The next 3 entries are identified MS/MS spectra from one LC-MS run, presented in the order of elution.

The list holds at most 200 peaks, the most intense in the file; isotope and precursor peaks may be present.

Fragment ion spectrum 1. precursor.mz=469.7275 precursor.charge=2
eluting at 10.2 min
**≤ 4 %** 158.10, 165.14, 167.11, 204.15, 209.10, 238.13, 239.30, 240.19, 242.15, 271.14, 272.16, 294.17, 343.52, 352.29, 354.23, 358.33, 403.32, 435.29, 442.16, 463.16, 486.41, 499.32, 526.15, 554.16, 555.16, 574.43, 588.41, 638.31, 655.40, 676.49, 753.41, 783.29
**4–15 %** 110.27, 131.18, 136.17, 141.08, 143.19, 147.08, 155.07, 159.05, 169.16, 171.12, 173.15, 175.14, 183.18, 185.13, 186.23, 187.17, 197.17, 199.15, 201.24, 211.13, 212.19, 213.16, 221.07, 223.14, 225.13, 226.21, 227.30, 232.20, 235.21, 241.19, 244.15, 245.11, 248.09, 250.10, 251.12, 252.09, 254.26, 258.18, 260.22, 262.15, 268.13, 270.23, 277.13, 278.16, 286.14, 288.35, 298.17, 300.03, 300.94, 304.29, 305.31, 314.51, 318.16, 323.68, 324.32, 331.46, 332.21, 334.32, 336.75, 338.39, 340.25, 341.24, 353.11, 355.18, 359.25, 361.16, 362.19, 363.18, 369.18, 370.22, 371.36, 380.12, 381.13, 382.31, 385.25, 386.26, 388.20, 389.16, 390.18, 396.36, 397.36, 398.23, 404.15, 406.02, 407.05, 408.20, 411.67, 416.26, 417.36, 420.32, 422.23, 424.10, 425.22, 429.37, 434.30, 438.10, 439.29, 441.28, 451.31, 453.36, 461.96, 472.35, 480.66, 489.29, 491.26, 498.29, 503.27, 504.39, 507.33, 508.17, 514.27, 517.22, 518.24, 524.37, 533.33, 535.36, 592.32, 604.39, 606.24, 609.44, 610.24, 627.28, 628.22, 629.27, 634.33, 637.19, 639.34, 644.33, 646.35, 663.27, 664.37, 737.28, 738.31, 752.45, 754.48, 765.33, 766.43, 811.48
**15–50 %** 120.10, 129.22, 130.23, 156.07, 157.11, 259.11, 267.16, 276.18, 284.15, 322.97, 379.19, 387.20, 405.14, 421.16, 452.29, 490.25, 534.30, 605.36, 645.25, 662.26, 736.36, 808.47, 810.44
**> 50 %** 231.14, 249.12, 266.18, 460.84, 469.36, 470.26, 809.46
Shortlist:
1) EFQLHQH - high
Formula: C42H59N13O12
Share of listed intensity explained: 26%
Peak identities: 120.10 [imm. F], 156.07 [y1+], 249.12 [a2+], 259.11 [b2-H2O+], 266.18 [y2-H2O+], 277.13 [b2+], 284.15 [y2+], 387.20 [b3-H2O+], 405.14 [b3+], 421.16 [y3+], 422.23 [y3+ isotope], 460.84 [parent-H2O++], 534.30 [y4+], 535.36 [y4+ isotope], 655.40 [b5+], 662.26 [y5+], 663.27 [y5+ isotope], 765.33 [b6-H2O+], 783.29 [b6+], 809.46 [y6+], 810.44 [y6+ isotope]

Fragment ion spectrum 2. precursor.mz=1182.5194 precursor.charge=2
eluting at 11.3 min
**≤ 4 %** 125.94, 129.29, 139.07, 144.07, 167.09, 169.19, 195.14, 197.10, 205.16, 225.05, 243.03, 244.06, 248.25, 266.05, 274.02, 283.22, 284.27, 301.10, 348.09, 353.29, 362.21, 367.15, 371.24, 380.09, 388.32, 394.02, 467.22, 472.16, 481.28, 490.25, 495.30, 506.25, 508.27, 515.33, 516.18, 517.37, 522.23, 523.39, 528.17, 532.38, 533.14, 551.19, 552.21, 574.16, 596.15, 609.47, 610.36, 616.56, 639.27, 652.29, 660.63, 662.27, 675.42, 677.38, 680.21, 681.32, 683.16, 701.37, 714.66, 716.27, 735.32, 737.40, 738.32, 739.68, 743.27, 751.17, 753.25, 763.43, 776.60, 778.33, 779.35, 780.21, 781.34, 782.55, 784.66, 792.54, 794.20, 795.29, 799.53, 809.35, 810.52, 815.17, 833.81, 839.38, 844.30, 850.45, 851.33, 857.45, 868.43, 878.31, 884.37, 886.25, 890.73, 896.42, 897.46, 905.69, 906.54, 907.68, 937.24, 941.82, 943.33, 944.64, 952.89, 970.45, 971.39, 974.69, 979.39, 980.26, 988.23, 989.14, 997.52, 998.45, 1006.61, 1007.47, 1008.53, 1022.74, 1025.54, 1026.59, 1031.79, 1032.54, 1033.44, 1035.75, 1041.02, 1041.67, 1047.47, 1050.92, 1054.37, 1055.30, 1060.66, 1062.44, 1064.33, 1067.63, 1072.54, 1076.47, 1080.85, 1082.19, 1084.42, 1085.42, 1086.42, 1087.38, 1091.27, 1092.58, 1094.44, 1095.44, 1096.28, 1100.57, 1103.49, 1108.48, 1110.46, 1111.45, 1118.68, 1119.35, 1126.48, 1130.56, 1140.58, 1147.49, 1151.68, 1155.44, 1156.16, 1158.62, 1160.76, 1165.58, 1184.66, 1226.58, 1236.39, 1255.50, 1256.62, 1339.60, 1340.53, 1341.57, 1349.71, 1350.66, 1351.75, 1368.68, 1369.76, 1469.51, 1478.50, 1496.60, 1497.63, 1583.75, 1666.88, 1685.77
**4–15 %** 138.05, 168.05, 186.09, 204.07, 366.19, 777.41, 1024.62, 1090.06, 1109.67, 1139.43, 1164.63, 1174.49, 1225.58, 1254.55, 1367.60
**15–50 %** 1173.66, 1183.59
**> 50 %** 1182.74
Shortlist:
1) GKDSYETSQ[+0.9840]LDDQSAETHSHK - high
Formula: C96H146N28O42
Share of listed intensity explained: 28%
Peak identities: 168.05 [b2-H2O+], 186.09 [b2+], 266.05 [y2-H2O+], 283.22 [b3-H2O+], 301.10 [b3+], 371.24 [y3+], 388.32 [b4+], 490.25 [y4-H2O+], 508.27 [y4+], 533.14 [b5-H2O+], 551.19 [b5+], 652.29 [a6+], 662.27 [b6-H2O+], 680.21 [b6+], 681.32 [b6+ isotope], 738.32 [y6+], 781.34 [b7+], 809.35 [y7+], 810.52 [y7+ isotope], 850.45 [b8-H2O+], 868.43 [b8+], 896.42 [y8+], 897.46 [y8+ isotope], 979.39 [b9-H2O+], 1007.47 [y9-NH3+], 1008.53 [y9-NH3+ isotope], 1024.62 [y9+], 1025.54 [y9+ isotope], 1032.54 [y18++], 1090.06 [y19++], 1109.67 [b20++], 1139.43 [y10+], 1140.58 [y10+ isotope], 1173.66 [parent-H2O++], 1225.58 [b11+], 1226.58 [b11+ isotope], 1254.55 [y11+], 1255.50 [y11+ isotope], 1340.53 [b12+], 1341.57 [b12+ isotope], 1367.60 [y12+], 1368.68 [y12+ isotope], 1496.60 [y13+], 1497.63 [y13+ isotope], 1583.75 [y14+]

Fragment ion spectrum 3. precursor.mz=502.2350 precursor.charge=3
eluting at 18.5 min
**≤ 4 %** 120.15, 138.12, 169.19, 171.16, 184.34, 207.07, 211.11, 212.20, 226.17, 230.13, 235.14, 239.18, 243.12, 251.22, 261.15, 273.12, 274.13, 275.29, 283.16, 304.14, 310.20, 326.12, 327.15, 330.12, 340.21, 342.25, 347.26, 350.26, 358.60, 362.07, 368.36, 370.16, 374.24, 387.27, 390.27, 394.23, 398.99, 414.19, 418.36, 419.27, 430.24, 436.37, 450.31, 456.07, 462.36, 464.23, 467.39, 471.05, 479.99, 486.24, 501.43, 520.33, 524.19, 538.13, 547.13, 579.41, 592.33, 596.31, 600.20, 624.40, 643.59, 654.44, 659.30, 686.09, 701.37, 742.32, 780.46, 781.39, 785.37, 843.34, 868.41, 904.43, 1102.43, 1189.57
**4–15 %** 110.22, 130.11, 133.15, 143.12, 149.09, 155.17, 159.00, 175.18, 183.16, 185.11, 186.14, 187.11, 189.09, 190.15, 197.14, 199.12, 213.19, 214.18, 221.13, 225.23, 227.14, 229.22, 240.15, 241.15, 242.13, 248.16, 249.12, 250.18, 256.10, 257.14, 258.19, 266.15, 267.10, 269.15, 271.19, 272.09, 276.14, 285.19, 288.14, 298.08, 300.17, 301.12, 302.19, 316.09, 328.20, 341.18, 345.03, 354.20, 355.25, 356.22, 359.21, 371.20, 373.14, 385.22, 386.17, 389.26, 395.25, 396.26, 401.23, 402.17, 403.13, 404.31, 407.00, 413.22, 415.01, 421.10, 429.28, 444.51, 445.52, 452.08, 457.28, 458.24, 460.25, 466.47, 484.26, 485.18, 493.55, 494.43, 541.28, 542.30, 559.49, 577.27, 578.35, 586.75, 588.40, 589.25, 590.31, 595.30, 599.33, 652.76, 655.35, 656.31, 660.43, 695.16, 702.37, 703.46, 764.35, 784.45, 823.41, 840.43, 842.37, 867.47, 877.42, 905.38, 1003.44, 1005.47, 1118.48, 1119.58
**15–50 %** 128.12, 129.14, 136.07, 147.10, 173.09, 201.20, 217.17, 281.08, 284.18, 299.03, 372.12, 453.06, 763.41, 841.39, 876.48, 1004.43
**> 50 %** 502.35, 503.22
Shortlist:
1) VTDANYGELQ[+0.9840]EHK - high
Formula: C64H97N17O25
Share of listed intensity explained: 21%
Peak identities: 129.14 [y1-H2O+], 136.07 [imm. Y], 147.10 [y1+], 173.09 [a2+], 201.20 [b2+], 207.07 [y3++], 266.15 [y2-H2O+], 284.18 [y2+], 288.14 [a3+], 298.08 [b3-H2O+], 316.09 [b3+], 413.22 [y3+], 414.19 [y3+ isotope], 524.19 [y4-H2O+], 542.30 [y4+], 595.30 [y10++], 652.76 [y11++], 655.35 [y5+], 656.31 [y5+ isotope], 703.46 [y12++], 784.45 [y6+], 785.37 [y6+ isotope], 841.39 [y7+], 842.37 [y7+ isotope], 1004.43 [y8+], 1005.47 [y8+ isotope], 1118.48 [y9+], 1119.58 [y9+ isotope], 1189.57 [y10+]

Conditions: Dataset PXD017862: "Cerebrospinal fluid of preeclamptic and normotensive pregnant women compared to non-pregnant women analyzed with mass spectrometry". Source organism: Homo sapiens. Sample details: material: cerebrospinal fluid. The peptides come from proteins digested with trypsin. Note that the data were acquired on Orbitrap Fusion Lumos with HCD fragmentation. MS2 resolution: low (0.5 m/z tolerance).